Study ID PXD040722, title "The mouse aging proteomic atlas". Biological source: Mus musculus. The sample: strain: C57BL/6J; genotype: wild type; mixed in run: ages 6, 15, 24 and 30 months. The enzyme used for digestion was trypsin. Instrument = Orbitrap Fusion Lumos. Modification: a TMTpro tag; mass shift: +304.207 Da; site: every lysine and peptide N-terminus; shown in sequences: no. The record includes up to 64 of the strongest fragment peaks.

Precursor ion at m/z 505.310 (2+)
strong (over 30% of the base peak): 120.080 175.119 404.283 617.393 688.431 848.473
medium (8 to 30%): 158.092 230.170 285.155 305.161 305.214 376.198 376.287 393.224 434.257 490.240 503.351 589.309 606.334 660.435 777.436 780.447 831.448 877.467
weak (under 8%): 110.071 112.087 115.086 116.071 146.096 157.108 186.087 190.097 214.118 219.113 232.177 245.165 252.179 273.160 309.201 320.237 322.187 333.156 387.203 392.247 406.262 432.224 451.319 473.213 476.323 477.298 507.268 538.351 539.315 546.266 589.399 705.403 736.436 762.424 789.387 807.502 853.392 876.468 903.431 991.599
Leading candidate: GLAAAFR - leaning, 70% or another sequence or form - doubtful, 30%
Observed mass: 1008.605 Da
Annotation:
ion	m/z
y1	175.119
y2	322.187
y3	393.224
b4	617.393
b5	688.431
y1-H2O	157.108
y1-NH3	158.092
y2-NH3	305.161
y3-NH3	376.198
a4	589.399
a5	660.435
internal-AAA	214.118
Imm-R-NH3	112.087
Imm-F	120.080
whole tag	305.214